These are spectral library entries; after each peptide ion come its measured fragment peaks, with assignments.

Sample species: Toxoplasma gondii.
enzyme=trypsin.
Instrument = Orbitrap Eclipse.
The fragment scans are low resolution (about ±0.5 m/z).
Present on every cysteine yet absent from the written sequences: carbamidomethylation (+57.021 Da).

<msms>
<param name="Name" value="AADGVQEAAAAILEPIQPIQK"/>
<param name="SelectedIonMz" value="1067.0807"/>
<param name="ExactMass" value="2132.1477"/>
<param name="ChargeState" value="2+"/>
<peaks>
<peak mz="190.07" i="17"/>
<peak mz="258.20" i="20" ann="b3"/>
<peak mz="274.14" i="17"/>
<peak mz="315.08" i="15" ann="b4"/>
<peak mz="329.19" i="16"/>
<peak mz="339.27" i="24"/>
<peak mz="386.21" i="15" ann="a5"/>
<peak mz="414.30" i="18" ann="b5"/>
<peak mz="485.37" i="100" ann="y4"/>
<peak mz="486.35" i="23" ann="y4 13C"/>
<peak mz="525.23" i="15" ann="b6-NH3"/>
<peak mz="587.42" i="16"/>
<peak mz="596.39" i="24" ann="y5-NH3"/>
<peak mz="613.46" i="17" ann="y5"/>
<peak mz="660.42" i="16"/>
<peak mz="671.35" i="21" ann="b7"/>
<peak mz="742.41" i="25" ann="b8"/>
<peak mz="747.42" i="16"/>
<peak mz="813.48" i="24" ann="b9"/>
<peak mz="823.58" i="83" ann="y7"/>
<peak mz="824.62" i="22" ann="y7 13C"/>
<peak mz="856.81" i="18"/>
<peak mz="857.74" i="26"/>
<peak mz="884.54" i="23" ann="b10"/>
<peak mz="926.57" i="15"/>
<peak mz="934.48" i="15"/>
<peak mz="952.65" i="26" ann="y8"/>
<peak mz="955.48" i="15" ann="b11"/>
<peak mz="961.59" i="21"/>
<peak mz="997.78" i="25"/>
<peak mz="1032.70" i="20"/>
<peak mz="1035.63" i="16"/>
<peak mz="1039.77" i="15"/>
<peak mz="1106.33" i="17"/>
<peak mz="1178.83" i="32" ann="y10"/>
<peak mz="1249.88" i="32" ann="y11"/>
<peak mz="1320.96" i="34" ann="y12"/>
<peak mz="1322.00" i="19" ann="y12 13C"/>
<peak mz="1391.97" i="25" ann="y13"/>
<peak mz="1712.95" i="17"/>
</peaks>
</msms>
P(correct): 0.99